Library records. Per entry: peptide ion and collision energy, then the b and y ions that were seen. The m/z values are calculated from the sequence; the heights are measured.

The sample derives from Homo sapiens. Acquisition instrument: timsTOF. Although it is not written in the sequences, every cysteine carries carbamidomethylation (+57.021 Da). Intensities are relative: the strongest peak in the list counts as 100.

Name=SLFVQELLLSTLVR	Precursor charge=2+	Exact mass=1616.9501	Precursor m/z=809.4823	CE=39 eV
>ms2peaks
m/z 201.123; y 13; annotation b2
m/z 274.187; y 19; annotation y2
m/z 348.192; y 33; annotation b3
m/z 387.271; y 13; annotation y3
m/z 447.260; y 20; annotation b4
m/z 488.319; y 27; annotation y4
m/z 575.319; y 9; annotation b5
m/z 575.351; y 100; annotation y5
m/z 688.435; y 71; annotation y6
m/z 704.361; y 25; annotation b6
m/z 801.519; y 53; annotation y7
m/z 817.445; y 16; annotation b7
m/z 914.603; y 33; annotation y8
m/z 930.529; y 5; annotation b8
m/z 1043.614; y 13; annotation b9
m/z 1043.646; y 25; annotation y9
m/z 1130.646; y 12; annotation b10
m/z 1171.704; y 14; annotation y10
m/z 1231.693; y 5; annotation b11
m/z 1270.773; y 7; annotation y11
m/z 1417.841; y 8; annotation y12
$$$$

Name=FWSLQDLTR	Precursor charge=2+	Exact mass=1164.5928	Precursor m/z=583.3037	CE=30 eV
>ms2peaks
m/z 334.155; y 58; annotation b2
m/z 421.187; y 62; annotation b3
m/z 504.278; y 53; annotation y4
m/z 534.271; y 45; annotation b4
m/z 632.336; y 47; annotation y5
m/z 745.420; y 53; annotation y6
m/z 832.452; y 100; annotation y7
m/z 1018.532; y 57; annotation y8
$$$$

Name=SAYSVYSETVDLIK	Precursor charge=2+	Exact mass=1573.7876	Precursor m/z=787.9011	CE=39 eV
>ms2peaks
m/z 322.140; y 80; annotation b3
m/z 373.281; y 19; annotation y3
m/z 409.172; y 47; annotation b4
m/z 488.308; y 45; annotation y4
m/z 587.376; y 27; annotation y5
m/z 671.304; y 42; annotation b6
m/z 688.424; y 32; annotation y6
m/z 758.336; y 35; annotation b7
m/z 817.467; y 45; annotation y7
m/z 904.499; y 27; annotation y8
m/z 1067.562; y 47; annotation y9
m/z 1166.630; y 100; annotation y10
m/z 1253.662; y 18; annotation y11
$$$$

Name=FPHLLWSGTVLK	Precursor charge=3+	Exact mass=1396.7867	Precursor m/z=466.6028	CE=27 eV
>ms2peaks
m/z 248.139; y 64; annotation b4^2+
m/z 260.197; y 34; annotation y2
m/z 359.265; y 30; annotation y3
m/z 382.187; y 63; annotation b3
m/z 395.727; y 100; annotation y7^2+
m/z 397.721; y 78; annotation b6^2+
m/z 460.313; y 46; annotation y4
m/z 495.271; y 60; annotation b4
m/z 517.334; y 51; annotation y5
m/z 577.340; y 40; annotation y10^2+
m/z 604.366; y 92; annotation y6
m/z 608.355; y 32; annotation b5
m/z 625.866; y 46; annotation y11^2+
m/z 790.446; y 48; annotation y7
m/z 881.467; y 21; annotation b7
m/z 903.530; y 25; annotation y8
m/z 1016.614; y 34; annotation y9
m/z 1138.604; y 44; annotation b10
$$$$

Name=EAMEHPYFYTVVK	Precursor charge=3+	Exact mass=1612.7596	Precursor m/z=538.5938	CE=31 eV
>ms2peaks
m/z 246.181; y 59; annotation y2
m/z 332.127; y 32; annotation b3
m/z 345.250; y 100; annotation y3
m/z 446.297; y 38; annotation y4
m/z 508.776; y 79; annotation y8^2+
m/z 577.306; y 61; annotation y9^2+
m/z 598.229; y 34; annotation b5
m/z 609.361; y 53; annotation y5
m/z 641.827; y 61; annotation y10^2+
m/z 707.347; y 44; annotation y11^2+
m/z 742.866; y 84; annotation y12^2+
m/z 756.429; y 61; annotation y6
m/z 919.492; y 30; annotation y7
m/z 1005.413; y 39; annotation b8
m/z 1016.545; y 55; annotation y8
m/z 1153.604; y 18; annotation y9
$$$$

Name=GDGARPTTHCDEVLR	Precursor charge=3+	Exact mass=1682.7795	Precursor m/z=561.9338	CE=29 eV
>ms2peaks
m/z 230.077; y 29; annotation b3
m/z 288.203; y 48; annotation y2
m/z 378.685; y 90; annotation b8^2+
m/z 387.271; y 55; annotation y3
m/z 396.189; y 76; annotation y6^2+
m/z 447.215; y 64; annotation b9^2+
m/z 457.215; y 50; annotation b5
m/z 464.719; y 69; annotation y7^2+
m/z 515.243; y 61; annotation y8^2+
m/z 516.314; y 34; annotation y4
m/z 527.230; y 100; annotation b10^2+
m/z 565.767; y 60; annotation y9^2+
m/z 584.744; y 57; annotation b11^2+
m/z 614.293; y 38; annotation y10^2+
m/z 631.341; y 35; annotation y5
m/z 649.265; y 57; annotation b12^2+
m/z 655.316; y 57; annotation b7
m/z 692.344; y 29; annotation y11^2+
m/z 698.799; y 27; annotation b13^2+
m/z 727.862; y 22; annotation y12^2+
m/z 755.341; y 79; annotation b14^2+
m/z 756.363; y 54; annotation b8
m/z 756.373; y 72; annotation y13^2+
m/z 791.372; y 46; annotation y6
m/z 893.422; y 27; annotation b9
m/z 928.431; y 68; annotation y7
$$$$

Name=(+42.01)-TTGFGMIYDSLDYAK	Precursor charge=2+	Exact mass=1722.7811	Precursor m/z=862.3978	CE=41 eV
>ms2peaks
m/z 245.113; y 77; annotation b2
m/z 302.135; y 32; annotation b3
m/z 381.213; y 99; annotation y3
m/z 449.203; y 28; annotation b4
m/z 496.240; y 23; annotation y4
m/z 506.225; y 47; annotation b5
m/z 609.324; y 67; annotation y5
m/z 637.265; y 100; annotation b6
m/z 696.356; y 62; annotation y6
m/z 750.349; y 25; annotation b7
m/z 811.383; y 42; annotation y7
m/z 913.412; y 28; annotation b8
m/z 974.447; y 97; annotation y8
m/z 1087.531; y 76; annotation y9
m/z 1218.571; y 26; annotation y10
m/z 1275.593; y 33; annotation y11
m/z 1343.582; y 48; annotation b12
m/z 1422.661; y 16; annotation y12
m/z 1479.682; y 28; annotation y13
$$$$

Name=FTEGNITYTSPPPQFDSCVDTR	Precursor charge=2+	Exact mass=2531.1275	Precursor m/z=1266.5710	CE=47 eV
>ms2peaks
m/z 490.262; y 53; annotation y4
m/z 650.293; y 74; annotation y5
m/z 662.314; y 100; annotation b6
m/z 763.362; y 83; annotation b7
m/z 852.352; y 65; annotation y7
m/z 1114.505; y 38; annotation b10
m/z 1321.584; y 47; annotation y11
m/z 1418.637; y 50; annotation y12
$$$$

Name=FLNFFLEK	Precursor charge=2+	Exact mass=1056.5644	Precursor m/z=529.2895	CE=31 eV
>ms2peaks
m/z 261.160; y 11; annotation b2
m/z 276.155; y 18; annotation y2
m/z 375.203; y 16; annotation b3
m/z 389.239; y 18; annotation y3
m/z 522.271; y 21; annotation b4
m/z 536.308; y 6; annotation y4
m/z 669.340; y 6; annotation b5
m/z 683.376; y 8; annotation y5
m/z 797.419; y 100; annotation y6
m/z 910.503; y 11; annotation y7
$$$$

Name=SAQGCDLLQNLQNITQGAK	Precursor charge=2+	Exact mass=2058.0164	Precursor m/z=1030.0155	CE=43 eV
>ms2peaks
m/z 275.171; y 100; annotation y3
m/z 287.135; y 84; annotation b3
m/z 344.156; y 43; annotation b4
m/z 403.230; y 95; annotation y4
m/z 504.187; y 69; annotation b5
m/z 504.278; y 78; annotation y5
m/z 617.362; y 74; annotation y6
m/z 619.214; y 91; annotation b6
m/z 731.405; y 57; annotation y7
m/z 732.298; y 88; annotation b7
m/z 845.382; y 81; annotation b8
m/z 859.463; y 41; annotation y8
m/z 972.547; y 79; annotation y9
m/z 973.441; y 86; annotation b9
m/z 1086.590; y 96; annotation y10
m/z 1087.484; y 27; annotation b10
m/z 1214.649; y 22; annotation y11
m/z 1327.733; y 74; annotation y12
m/z 1328.626; y 40; annotation b12
m/z 1442.669; y 57; annotation b13
m/z 1555.753; y 30; annotation b14
$$$$